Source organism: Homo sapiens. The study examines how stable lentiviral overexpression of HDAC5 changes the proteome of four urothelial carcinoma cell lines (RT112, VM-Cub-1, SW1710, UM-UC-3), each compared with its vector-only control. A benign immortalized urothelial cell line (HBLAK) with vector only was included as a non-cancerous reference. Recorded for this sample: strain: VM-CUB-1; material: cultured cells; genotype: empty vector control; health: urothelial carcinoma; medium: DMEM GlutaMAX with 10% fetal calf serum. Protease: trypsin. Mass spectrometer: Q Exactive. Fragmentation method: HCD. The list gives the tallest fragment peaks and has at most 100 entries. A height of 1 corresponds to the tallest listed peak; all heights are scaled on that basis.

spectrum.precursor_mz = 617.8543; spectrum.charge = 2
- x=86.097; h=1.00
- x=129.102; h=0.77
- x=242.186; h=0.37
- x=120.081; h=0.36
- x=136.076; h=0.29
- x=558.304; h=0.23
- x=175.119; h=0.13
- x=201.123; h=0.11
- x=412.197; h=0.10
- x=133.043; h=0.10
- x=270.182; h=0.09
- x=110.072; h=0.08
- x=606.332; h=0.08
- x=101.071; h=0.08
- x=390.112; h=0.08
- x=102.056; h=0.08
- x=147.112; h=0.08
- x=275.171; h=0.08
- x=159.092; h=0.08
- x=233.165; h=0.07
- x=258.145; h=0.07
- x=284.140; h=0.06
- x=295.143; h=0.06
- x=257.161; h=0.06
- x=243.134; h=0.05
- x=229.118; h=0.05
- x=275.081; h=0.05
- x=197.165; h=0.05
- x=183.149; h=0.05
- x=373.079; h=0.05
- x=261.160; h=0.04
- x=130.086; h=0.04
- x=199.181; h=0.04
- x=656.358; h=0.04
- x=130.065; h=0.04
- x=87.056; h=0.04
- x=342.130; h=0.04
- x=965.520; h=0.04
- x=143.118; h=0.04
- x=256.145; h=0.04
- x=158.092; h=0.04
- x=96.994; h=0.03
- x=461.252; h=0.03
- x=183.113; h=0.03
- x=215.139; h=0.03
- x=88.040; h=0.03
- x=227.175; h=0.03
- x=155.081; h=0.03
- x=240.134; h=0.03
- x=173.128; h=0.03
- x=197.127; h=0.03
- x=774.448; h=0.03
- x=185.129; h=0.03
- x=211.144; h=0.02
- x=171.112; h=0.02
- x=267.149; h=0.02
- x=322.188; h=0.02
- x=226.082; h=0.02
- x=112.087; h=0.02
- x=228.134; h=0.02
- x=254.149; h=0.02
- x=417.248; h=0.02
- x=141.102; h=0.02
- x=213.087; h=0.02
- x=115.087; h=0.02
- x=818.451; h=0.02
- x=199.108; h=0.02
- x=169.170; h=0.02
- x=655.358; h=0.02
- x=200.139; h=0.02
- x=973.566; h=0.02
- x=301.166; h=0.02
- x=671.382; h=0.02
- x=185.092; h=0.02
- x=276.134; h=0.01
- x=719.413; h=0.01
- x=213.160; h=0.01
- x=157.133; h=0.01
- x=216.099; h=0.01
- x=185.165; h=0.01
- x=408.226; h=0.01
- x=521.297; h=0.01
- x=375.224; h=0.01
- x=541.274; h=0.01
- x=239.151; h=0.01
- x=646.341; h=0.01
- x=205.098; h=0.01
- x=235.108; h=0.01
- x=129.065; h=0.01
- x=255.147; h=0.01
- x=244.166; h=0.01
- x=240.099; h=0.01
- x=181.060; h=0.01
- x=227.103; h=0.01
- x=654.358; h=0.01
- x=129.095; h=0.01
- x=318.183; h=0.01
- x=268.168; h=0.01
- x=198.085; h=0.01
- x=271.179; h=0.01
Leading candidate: [Carbamidomethyl]-VIFFLPWQK [0.75]; or something else [0.25]
Assignments: L/I immonium 86.097; Q immonium 101.071; F immonium 120.081; a1 129.102; y1-NH3 130.086; y1 147.112; W immonium 159.092; int. LP-CO 183.149; int. LP 211.144; int. IF-CO 233.165; a2 242.186; int. PW-CO 256.145; y2-H2O 257.161; y2-NH3 258.145; int. IF 261.160; int. FF-CO 267.149; b2 270.182; y2 275.171; int. PW 284.140; int. FF 295.143; int. IFF 408.226; int. PWQ 412.197; b3 417.248; y3 461.252; y4-NH3 541.274; y4 558.304; y5-NH3 654.358; y5 671.382; b6 774.448; y6 818.451; y7 965.520